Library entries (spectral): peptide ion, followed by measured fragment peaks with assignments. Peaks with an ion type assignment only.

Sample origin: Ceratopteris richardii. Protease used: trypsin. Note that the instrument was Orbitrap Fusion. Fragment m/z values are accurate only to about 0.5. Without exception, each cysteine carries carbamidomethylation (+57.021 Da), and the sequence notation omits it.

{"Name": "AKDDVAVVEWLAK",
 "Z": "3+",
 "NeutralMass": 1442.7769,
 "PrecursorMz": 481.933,
 "peaks": [[218.13,165,"y2+"],[300.53,158,"b6++"],[350.27,599,"b7++"],[373.20,689,"y6++"],[399.91,530,"b8++"],[422.94,752,"y7++"],[464.33,377,"b9++"],[517.30,315,"y4+"],[518.30,98,"y4+ iso1"],[529.25,166,"b5+"],[600.29,999,"b6+"],[601.26,239,"b6+ iso1"],[613.99,530,"b11++"],[628.31,85,"y5-H2O+"],[646.35,800,"y5+"],[647.35,355,"y5+ iso1"],[649.47,414,"b12++"],[699.34,746,"b7+"],[700.34,282,"b7+ iso1"],[745.42,985,"y6+"],[746.37,378,"y6+ iso1"],[798.39,101,"b8+"],[844.47,176,"y7+"],[845.44,120,"y7+ iso1"]]}
Match probability: 0.99

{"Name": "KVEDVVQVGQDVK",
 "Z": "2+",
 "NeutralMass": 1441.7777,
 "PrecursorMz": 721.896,
 "peaks": [[546.07,87,"y5+"],[642.18,85,"a6+"],[645.07,54,"y6+"],[657.72,73,"y12++"],[712.85,999,"precursor-H2O++"],[713.59,346,"precursor-NH3++"],[872.22,104,"y8+"],[873.36,68,"y8+ iso1"],[971.39,71,"y9+"],[1197.24,119,"b11+"],[1314.47,73,"y12+"],[1315.41,55,"y12+ iso1"]]}
Match probability: 0.98

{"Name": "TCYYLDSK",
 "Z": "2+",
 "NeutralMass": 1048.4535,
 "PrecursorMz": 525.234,
 "peaks": [[234.16,123,"y2+"],[262.06,274,"b2+"],[349.10,58,"y3+"],[462.28,75,"y4+"],[516.41,398,"precursor-H2O++"],[588.27,55,"b4+"],[625.24,225,"y5+"],[626.31,68,"y5+ iso1"],[788.32,999,"y6+"],[789.33,515,"y6+ iso1"],[798.40,41,"b6-H2O+"],[816.26,202,"b6+"],[817.25,46,"b6+ iso1"]]}
Match probability: 0.99